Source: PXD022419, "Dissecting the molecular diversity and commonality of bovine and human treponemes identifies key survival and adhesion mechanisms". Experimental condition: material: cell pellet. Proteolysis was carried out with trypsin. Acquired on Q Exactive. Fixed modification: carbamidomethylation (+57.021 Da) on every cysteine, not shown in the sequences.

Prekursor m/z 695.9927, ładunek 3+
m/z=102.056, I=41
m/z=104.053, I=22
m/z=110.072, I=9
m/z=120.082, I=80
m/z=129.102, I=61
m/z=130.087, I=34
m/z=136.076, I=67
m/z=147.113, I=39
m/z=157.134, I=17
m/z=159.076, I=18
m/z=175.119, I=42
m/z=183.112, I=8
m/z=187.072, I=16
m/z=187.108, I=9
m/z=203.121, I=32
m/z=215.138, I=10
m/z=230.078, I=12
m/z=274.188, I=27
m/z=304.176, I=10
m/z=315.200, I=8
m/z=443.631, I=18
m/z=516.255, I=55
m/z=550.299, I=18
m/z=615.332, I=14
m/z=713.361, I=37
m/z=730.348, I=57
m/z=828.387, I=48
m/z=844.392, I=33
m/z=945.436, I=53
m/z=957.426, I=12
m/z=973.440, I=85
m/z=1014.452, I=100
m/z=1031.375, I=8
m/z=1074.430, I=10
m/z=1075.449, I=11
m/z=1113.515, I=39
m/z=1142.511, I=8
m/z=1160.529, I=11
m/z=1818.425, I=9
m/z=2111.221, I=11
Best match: RFPDVDNEVGEDYFEVR (high)
Formula: C92H132N24O32
Theoretical neutral mass: 2084.9439 Da
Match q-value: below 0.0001
Source protein: Ribose/galactose/methyl galactoside import ATP-binding protein (HMPREF9195_01200, A0AA87NM07)
Residues: 245-261
Measured neutral mass: 2084.956 Da
Fragment assignments: 102.056 is imm E; 120.082 is imm F; 136.076 is imm Y; 159.076 is internal GE-CO; 175.119 is y1; 187.072 is internal GE; 230.078 is internal DN; 274.188 is y2; 304.176 is b2; 516.255 is b4; 550.299 is y4; 615.332 is b5; 713.361 is y5; 730.348 is b6; 828.387 is y6; 844.392 is b7; 945.436 is a8; 957.426 is y7; 973.440 is b8; 1014.452 is y8; 1113.515 is y9